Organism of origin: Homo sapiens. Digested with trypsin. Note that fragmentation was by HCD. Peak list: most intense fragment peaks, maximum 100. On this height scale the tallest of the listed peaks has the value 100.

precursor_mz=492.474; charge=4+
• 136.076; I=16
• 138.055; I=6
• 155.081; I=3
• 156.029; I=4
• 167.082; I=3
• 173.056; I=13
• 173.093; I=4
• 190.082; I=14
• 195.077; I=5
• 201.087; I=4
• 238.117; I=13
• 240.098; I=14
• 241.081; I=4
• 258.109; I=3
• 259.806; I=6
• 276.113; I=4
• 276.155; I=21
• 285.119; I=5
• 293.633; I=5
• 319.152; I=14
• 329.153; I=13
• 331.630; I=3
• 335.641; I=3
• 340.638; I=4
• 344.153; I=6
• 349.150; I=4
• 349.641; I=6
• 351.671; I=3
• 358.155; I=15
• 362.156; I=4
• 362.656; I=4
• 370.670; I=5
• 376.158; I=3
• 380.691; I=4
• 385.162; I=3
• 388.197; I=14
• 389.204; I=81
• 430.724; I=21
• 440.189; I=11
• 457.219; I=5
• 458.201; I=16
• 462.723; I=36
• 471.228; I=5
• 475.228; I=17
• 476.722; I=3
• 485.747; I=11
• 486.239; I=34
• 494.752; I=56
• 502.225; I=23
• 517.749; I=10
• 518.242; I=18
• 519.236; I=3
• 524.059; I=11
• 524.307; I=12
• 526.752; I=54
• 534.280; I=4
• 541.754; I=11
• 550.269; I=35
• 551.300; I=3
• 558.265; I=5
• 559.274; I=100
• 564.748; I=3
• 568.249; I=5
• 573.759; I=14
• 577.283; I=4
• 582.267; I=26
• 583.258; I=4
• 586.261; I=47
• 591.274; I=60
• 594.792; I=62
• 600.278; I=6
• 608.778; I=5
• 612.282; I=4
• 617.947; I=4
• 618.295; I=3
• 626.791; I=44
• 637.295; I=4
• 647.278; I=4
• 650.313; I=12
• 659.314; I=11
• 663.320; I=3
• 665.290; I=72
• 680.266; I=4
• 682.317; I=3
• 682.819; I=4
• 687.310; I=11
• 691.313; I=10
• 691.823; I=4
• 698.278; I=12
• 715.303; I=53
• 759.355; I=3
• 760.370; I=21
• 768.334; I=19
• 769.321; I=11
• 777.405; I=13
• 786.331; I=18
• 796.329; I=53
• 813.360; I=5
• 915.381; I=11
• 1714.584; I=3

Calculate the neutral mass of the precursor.
1965.867 Da; that is (m/z − 1.00728) times 4.

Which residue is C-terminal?
Arginine, symbol R.

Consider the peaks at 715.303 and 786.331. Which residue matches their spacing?
Here the gap is 71.028, a match for alanine (A) with its residue mass of 71.037.

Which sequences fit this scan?
DGREQEAEQM(+15.99)PEYRGR (0.99)

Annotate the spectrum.
imm(Y) 136.076
b2+ 173.056
internal-EA-CO 173.093
internal-EA 201.087
internal-EQ-H2O 240.098
internal-EQ 258.109
y6+++ 259.806
y4++ 276.155
b5-NH3++ 285.119
b5++ 293.633
b3+ 329.153
b6-H2O++ 349.150
b6-NH3++ 349.641
b6++ 358.155
y6-NH3++ 380.691
b7-NH3++ 385.162
y6++ 389.204
y7-CH4SO++ 430.724
b4-H2O+ 440.189
b4+ 458.201
y7++ 462.723
y8-CH4SO++ 494.752
y8-H2O++ 517.749
y8-NH3++ 518.242
y8++ 526.752
y4-NH3+ 534.280
y4+ 551.300
a5+ 558.265
y9-CH4SO++ 559.274
b5-H2O+ 568.249
y9-H2O++ 582.267
b5+ 586.261
y9++ 591.274
y10-CH4SO++ 594.792
y15+++ 617.947
y10++ 626.791
y11-CH4SO++ 659.314
y5-NH3+ 663.320
y11-H2O++ 682.317
y11-H2O++ isotope 682.819
a6+ 687.310
y11++ 691.313
b6-NH3+ 698.278
b6+ 715.303
y6-NH3+ 760.370
b7-H2O+ 768.334
b7-NH3+ 769.321
y6+ 777.405
b7+ 786.331
b8+ 915.381

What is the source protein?
Butyrophilin subfamily 1 member A1 (BTN1A1, Q13410), residues 79 to 94.